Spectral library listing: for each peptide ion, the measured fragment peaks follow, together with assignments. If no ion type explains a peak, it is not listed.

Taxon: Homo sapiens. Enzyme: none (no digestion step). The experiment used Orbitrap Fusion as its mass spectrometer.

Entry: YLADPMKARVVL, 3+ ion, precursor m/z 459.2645
132.102 | 0.066 "y1"
136.075 | 0.367 "imm Y"
157.133 | 0.019 "int(LA-CO)"
185.129 | 0.015 "int(LA)"
201.106 | 0.034 "int(PM-CO)"
229.101 | 0.017 "int(PM)"
249.160 | 0.193 "a2"
277.155 | 0.075 "b2"
300.156 | 0.012 "int(LAD)"
463.219 | 0.038 "b4"
486.341 | 0.011 "y4"
557.377 | 0.085 "y5"
584.335 | 0.013 "int(PMKAR)"
685.472 | 0.184 "y6"
816.511 | 0.195 "y7"
913.563 | 0.589 "y8"
1028.589 | 0.057 "y9"
1081.624 | 0.018 "y10-H2O"
1099.626 | 0.869 "y10"
1212.714 | 0.345 "y11"
1244.673 | 0.011 "b11"
1375.777 | 1.000 "precursor"
Confidence in the match: 99%

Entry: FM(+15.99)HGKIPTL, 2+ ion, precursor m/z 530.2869
86.097 | 0.021 "imm L/I"
110.072 | 0.028 "imm H"
120.082 | 0.027 "imm F"
231.116 | 0.013 "b2-CH4SO"
233.152 | 0.012 "y2"
330.206 | 0.040 "y3"
368.175 | 0.010 "b3-CH4SO"
617.295 | 0.010 "b5"
666.381 | 0.015 "b6-CH4SO"
730.380 | 0.035 "b6"
765.472 | 0.072 "y7"
928.480 | 0.013 "b8"
1059.579 | 1.000 "precursor"
Confidence in the match: 99%

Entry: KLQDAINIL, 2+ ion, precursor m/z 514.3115
84.081 | 0.063 "imm K-NH3"
86.096 | 0.833 "imm L/I"
87.055 | 0.088 "imm N"
132.102 | 0.152 "y1"
200.139 | 0.038 "int(IN-CO)"
228.135 | 0.067 "int(IN)"
245.186 | 0.082 "y2"
315.130 | 0.044 "int(QDA)"
352.235 | 0.016 "b3-H2O"
359.230 | 0.049 "y3"
370.245 | 0.051 "b3"
414.199 | 0.016 "int(DAIN)"
428.214 | 0.029 "int(LQDA)"
485.273 | 0.052 "b4"
505.306 | 0.021 "precursor-H2O++"
556.310 | 0.175 "b5"
641.399 | 0.021 "a6"
669.393 | 0.280 "b6"
755.443 | 0.025 "a7"
783.435 | 1.000 "b7"
868.523 | 0.092 "a8"
879.489 | 0.078 "b8-NH3"
896.520 | 0.756 "b8"
Confidence in the match: 99%